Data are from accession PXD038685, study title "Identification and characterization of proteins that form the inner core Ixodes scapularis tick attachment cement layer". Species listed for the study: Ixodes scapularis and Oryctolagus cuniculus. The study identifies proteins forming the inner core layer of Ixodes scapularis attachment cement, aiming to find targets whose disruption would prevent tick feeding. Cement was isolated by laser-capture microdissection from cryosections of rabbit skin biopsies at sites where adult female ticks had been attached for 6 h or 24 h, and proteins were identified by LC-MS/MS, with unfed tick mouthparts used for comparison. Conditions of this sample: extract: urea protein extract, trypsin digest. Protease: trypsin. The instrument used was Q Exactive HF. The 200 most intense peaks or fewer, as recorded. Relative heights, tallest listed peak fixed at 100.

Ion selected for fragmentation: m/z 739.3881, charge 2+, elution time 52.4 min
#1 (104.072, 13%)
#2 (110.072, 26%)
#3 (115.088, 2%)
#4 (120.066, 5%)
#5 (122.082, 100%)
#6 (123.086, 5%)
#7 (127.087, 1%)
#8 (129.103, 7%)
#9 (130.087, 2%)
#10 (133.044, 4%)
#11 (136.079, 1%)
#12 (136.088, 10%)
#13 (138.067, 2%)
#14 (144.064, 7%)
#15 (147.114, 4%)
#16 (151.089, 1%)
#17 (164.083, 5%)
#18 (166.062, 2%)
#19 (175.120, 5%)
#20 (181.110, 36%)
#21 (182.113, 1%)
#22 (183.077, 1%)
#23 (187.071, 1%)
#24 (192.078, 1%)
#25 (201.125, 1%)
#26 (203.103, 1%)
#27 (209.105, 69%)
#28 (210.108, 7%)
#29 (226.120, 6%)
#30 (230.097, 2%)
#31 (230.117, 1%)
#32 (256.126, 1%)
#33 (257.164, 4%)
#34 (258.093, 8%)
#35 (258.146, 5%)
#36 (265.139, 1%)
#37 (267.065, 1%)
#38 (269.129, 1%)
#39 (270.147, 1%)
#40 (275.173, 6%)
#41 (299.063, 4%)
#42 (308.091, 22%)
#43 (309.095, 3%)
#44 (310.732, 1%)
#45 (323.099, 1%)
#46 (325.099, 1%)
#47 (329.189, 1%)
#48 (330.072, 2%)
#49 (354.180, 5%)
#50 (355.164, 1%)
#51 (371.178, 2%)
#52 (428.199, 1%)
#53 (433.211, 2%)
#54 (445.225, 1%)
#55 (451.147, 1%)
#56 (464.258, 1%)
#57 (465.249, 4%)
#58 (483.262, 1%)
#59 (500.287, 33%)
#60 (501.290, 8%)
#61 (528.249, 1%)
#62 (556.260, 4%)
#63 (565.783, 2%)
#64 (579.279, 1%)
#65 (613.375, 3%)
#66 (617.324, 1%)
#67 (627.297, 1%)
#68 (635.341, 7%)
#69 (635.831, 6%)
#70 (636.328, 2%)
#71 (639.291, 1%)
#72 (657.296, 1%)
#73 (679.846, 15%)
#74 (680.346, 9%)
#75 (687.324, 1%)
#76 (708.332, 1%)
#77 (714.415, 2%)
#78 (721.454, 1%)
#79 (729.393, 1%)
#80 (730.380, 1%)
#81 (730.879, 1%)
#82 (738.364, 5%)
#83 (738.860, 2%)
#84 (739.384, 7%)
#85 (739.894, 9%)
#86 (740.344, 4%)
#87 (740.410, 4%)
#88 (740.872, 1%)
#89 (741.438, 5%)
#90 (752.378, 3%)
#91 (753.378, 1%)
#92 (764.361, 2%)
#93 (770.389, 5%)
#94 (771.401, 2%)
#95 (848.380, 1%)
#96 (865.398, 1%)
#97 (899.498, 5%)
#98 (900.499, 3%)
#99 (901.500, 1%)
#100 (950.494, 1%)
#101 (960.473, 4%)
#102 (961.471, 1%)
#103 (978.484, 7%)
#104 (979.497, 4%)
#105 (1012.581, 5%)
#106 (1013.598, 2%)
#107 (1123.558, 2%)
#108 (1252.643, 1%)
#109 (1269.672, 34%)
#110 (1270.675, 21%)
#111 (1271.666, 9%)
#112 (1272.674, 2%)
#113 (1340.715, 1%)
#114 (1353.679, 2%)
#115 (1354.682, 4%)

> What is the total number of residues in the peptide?
The peptide has 13 residues.

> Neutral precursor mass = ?
In daltons, 1476.762, from (m/z − 1.00728) × 2.

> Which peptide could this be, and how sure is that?
HAPC[Carbamidomethyl]LGQTLPQQK [0.99]

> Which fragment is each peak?
147.11: y1 +K
275.17: y2 +Q
500.29: y4 +PQ
613.38: y5 +L
714.42: y6 +T
899.50: y8 +GQ
1012.58: y9 +L
1269.67: y11 +PC[Carbamidomethyl]
635.34: y11^2+
1340.72: y12 +A
209.11: b2 +HA
579.28: b5 +PC[Carbamidomethyl]L
764.36: b7 +GQ
865.40: b8 +T
433.21: b8^2+
978.48: b9 +L
129.10: y1-H2O
130.09: y1-NH3
257.16: y2-H2O
258.15: y2-NH3
483.26: y4-NH3
1252.64: y11-NH3
848.38: b8-NH3
960.47: b9-H2O
181.11: a2
950.49: a9
730.38: prec-H2O^2+
739.38: prec^2+
226.12: internal-PQ
230.10: internal-PC[Carbamidomethyl]-CO
230.12: internal-QT
258.09: internal-PC[Carbamidomethyl]
354.18: internal-PQQ
371.18: internal-PC[Carbamidomethyl]L
428.20: internal-PC[Carbamidomethyl]LG
556.26: internal-PC[Carbamidomethyl]LGQ
110.07: imm. H
133.04: imm. C(cam)
182.11: a2 iso1
210.11: b2 iso1
501.29: y4 iso1
730.88: prec-H2O^2+ iso1
900.50: y8 iso1
901.50: y8 iso2
961.47: b9-H2O iso1
1270.68: y11 iso1

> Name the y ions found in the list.
y1, y2, y4, y5, y6, y8, y9, y11 and y12.